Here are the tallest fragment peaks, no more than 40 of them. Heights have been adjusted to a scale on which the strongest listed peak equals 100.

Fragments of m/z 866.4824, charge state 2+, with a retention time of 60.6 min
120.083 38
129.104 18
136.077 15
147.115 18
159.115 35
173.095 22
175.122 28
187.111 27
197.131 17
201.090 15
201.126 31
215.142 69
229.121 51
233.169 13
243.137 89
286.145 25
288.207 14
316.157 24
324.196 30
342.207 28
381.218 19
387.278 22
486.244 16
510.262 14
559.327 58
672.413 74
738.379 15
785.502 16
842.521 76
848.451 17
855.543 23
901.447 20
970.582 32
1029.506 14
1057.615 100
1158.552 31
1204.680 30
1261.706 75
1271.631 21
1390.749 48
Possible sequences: {"EIVEGFSQGILGDVIR": 0.99}
Modified residues: none; Explained intensity: 71%; Backbone bonds with an ion: 13 of 15; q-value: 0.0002; Source protein: Sugar kinase (RAK27_10190, A0AAW9JZV7); Protein's organism: Carnobacterium maltaromaticum; Precursor neutral mass: 1730.950 Da; Residues the ladder does not order: E1-I2, G12-D13
Peaks accounted for: {"120.083": "imm F", "175.122": "y1", "201.126": "int(VE-CO)", "215.142": "a2", "229.121": "int(VE)", "243.137": "b2", "286.145": "int(VEG)", "288.207": "y2", "324.196": "b3-H2O", "342.207": "b3", "387.278": "y3", "510.262": "b5-H2O", "559.327": "y5", "672.413": "y6", "785.502": "y7", "842.521": "y8", "970.582": "y9", "1057.615": "y10", "1204.680": "y11", "1261.706": "y12", "1390.749": "y13"}
Likely also present: SVEFLEQYFDSEIK/2 at m/z 867.43, with y1 147.115, b2 187.111, b3 316.157, y6 738.379, y7 901.447, y8 1029.506, y9 1158.552, y10 1271.631

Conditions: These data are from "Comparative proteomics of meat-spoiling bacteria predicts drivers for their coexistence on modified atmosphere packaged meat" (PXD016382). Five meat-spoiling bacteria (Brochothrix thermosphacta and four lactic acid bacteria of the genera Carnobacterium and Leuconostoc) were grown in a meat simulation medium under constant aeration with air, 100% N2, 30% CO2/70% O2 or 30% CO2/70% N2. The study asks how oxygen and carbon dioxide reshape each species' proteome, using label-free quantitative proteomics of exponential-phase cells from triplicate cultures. Conditions of this sample: material: bacterial cells; medium: meat simulation medium; time: exponential growth phase. Cleavage enzyme: trypsin. Run on Q Exactive HF-X, fragmented with HCD.